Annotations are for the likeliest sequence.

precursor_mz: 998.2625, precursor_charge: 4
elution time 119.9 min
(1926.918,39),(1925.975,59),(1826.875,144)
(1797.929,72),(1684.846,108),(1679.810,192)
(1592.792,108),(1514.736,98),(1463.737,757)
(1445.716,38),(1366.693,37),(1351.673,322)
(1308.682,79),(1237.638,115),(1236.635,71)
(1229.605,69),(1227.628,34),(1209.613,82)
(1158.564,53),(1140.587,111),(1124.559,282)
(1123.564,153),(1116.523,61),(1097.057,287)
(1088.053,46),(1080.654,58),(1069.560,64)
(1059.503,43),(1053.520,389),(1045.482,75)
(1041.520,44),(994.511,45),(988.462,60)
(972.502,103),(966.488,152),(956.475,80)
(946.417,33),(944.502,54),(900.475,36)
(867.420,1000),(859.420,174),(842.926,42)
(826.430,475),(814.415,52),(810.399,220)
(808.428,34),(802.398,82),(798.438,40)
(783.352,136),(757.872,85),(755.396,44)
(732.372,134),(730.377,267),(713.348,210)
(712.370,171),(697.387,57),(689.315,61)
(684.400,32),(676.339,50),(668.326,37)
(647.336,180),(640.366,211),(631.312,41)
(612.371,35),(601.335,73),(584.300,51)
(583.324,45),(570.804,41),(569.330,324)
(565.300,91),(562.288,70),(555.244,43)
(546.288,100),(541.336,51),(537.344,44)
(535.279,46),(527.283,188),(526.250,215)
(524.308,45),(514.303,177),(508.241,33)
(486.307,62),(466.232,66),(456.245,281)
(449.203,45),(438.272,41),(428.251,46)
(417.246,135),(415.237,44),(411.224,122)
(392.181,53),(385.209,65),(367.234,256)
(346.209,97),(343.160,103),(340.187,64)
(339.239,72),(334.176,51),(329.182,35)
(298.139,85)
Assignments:
ion	m/z
y3	346.209
y4	417.246
y5	546.288
y6	647.336
y7	810.399
y8	867.420
y9	966.488
y10	1053.520
y11	1124.559
y12	1237.638
y13	1366.693
y14	1463.737
y14^2	732.372
y15	1592.792
y16	1679.810
y17	1826.875
y21^2	1097.057
b4	385.209
b5	456.245
b6	569.330
b7	640.366
b8	697.387
b9	826.430
b11	994.511
b12	1123.564
b14	1351.673
b15	1514.736
b17	1684.846
b18	1797.929
y3-NH3	329.182
y14-H2O	1445.716
y21-H2O^2	1088.053
b9-H2O	808.428
a5	428.251
a6	541.336
a7	612.371
a9	798.438
int EPA	298.139
int YLG	334.176
int PEL	340.187
int AAEA	343.160
int PAVV	367.234
int IDY	392.181
int PAEI	411.224
int DYLG	449.203
int PAVVF	514.303
int PAEID	526.250
int PAVVFS	601.335
int PAEIDY	689.315
Assignment: IAAEAIAGEPAEIDYLGIPAVVFSEPELASVGYTEAQAK [99%]
PTMs: none; Chemical formula: C181H281N41O60; Precursor error: +0.3 ppm; Intensity explained: 69%; Bonds covered: 27 of 38; Protein match: Dihydrolipoyl dehydrogenase (pdhD, P21880); Location: 332-370; Taxon: Bacillus subtilis; Observed mass: 3989.021 Da; Residues whose order the peaks leave open: I1-E4, P10-A11, I13-D14, L16-G17, P19-V22, Q37-K39

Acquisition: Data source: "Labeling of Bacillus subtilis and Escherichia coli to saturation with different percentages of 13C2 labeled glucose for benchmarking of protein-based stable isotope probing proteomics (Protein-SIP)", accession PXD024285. Species listed for the study: Escherichia coli and Bacillus subtilis subsp. subtilis 6051-HGW. Benchmark for protein-based stable isotope probing: Escherichia coli and Bacillus subtilis pure cultures were grown to saturation labeling with glucose in which 0 to 10% was replaced by single-carbon labeled 13C2 glucose (eight levels, triplicate cultures). Proteomes were measured to test algorithms estimating 13C content of peptides. The enzyme used for digestion was trypsin. The mass spectrometer used was Q Exactive Plus, with HCD as the fragmentation method.